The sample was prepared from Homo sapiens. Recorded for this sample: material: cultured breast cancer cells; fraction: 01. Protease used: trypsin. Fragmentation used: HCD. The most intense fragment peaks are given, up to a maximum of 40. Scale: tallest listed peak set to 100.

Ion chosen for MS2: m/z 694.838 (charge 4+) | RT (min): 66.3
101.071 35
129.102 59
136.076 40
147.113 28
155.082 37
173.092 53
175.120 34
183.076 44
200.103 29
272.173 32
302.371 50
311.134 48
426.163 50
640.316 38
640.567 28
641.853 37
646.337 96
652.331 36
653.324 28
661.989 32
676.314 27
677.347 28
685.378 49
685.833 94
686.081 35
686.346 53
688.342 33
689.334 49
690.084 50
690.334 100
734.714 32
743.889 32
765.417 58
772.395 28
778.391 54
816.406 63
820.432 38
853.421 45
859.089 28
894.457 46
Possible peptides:
- EAQDMLNHSEKEKNNLEIDLNYK at M+1 90%
Matched intensity: 41% | From protein: Rho-associated protein kinase 1 (ROCK1, Q13464) | Residues: 654-676 | Observed mass: 2775.323 Da (M+1 peak)
Fragment matches: imm Q at 101.071, y1-H2O at 129.102, imm Y at 136.076, y1 at 147.113, a2 at 173.092, b2-H2O at 183.076, b3-H2O at 311.134, b4-H2O at 426.163, y5 at 652.331, prec-H2O⁴⁺ at 690.084, prec-NH3⁴⁺ at 690.334, y6 at 765.417, y20³⁺ at 816.406, y21³⁺ at 859.089, y7 at 894.457